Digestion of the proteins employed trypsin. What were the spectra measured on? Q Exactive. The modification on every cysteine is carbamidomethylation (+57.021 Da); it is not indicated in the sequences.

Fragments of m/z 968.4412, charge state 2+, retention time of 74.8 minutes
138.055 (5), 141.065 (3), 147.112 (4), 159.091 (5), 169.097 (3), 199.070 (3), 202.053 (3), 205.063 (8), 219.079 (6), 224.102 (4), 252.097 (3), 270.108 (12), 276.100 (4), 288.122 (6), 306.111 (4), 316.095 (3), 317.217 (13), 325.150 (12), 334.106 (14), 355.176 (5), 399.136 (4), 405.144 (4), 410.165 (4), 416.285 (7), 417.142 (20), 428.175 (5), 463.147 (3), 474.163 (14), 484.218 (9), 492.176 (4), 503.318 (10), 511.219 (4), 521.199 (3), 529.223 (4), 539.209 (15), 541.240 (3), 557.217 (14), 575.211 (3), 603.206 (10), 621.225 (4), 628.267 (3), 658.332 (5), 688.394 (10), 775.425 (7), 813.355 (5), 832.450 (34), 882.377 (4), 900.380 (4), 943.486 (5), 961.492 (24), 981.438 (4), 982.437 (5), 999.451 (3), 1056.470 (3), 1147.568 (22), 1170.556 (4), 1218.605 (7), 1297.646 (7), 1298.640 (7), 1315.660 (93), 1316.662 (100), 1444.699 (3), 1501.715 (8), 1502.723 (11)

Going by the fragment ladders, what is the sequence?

Precursor m/z 968.4412, charge 2+, neutral mass 1934.868 Da.

y series, reading in from the C-terminus, initial value water plus a proton (19.018):
y1 147.112: +128.094 = K
y3 317.217: +170.105 = a gap that fits A + V, or G + L/I (order open)
y4 416.285: +99.068 = V
y5 503.318: +87.033 = S
y7 688.394: +185.076 = a gap that fits A + N, or G + Q (order open)
y8 775.425: +87.031 = S
y9 832.450: +57.025 = G
y10 961.492: +129.042 = E
y11 1147.568: +186.076 = W
y12 1218.605: +71.037 = A
y13 1315.660: +97.055 = P
y14 1444.699: +129.039 = E
y15 1501.715: +57.016 = G
Gap from the last y ion to MH+: 434.16 = an unassigned stretch

b series from the N-terminal end, starting value H+ (1.007):
b? 288.122: +287.115 = a gap that fits T + W (order open)
b? 492.176: +204.054 = a gap that fits G + M(+15.99) (order open)

From b 288.122, y 1501.715 and the neutral mass: 147.05 = M(+15.99)

These singly charged ions give only part of the sequence: [287.115 Da]M(ox)GEPAWEGS[185.076 Da]SV[170.105 Da]K.

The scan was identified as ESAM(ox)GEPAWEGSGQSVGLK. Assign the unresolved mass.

287.115: ESA, 287.112 by calculation
185.076: GQ, 185.080 by calculation
170.105: GL, 170.106 by calculation
Total: 1934.868 Da calculated, 1934.868 Da from the precursor.

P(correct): 99%
Explained peaks: 1316.66: y_13 iso1; 1315.66: y_13; 832.45: y_9; 961.49: y_10; 1147.57: y_11; 417.14: b_4-18; 334.11: int(M(ox)GE); 557.22: b_6-64; 474.16: b_5-18; 317.22: y_3; 270.11: b_3-18; 1502.72: y_15 iso1; 688.39: y_7; 603.21: b_6-18; 503.32: y_5; 484.22: int(EPAW); 1501.72: y_15; 205.06: int(M(ox)G); 1298.64: y_13-17; 1218.61: y_12; 1297.65: y_13-18; 775.43: y_8; 416.29: y_4; 288.12: b_3; 219.08: int(AM(ox)); 943.49: y_10-18; 658.33: y_13(2+); 355.18: int(PAW); 159.09: imm W; 428.18: b_5-64; 492.18: b_5; 405.14: int(AM(ox)GE); 147.11: y_1; 306.11: int(SAM(ox)); 276.10: int(AM(ox)G); 169.10: int(PA); 541.24: int(PAWEG); 316.10: int(M(ox)GE-18); 1444.70: y_14; 628.27: int(PAWEGS); 199.07: b_2-18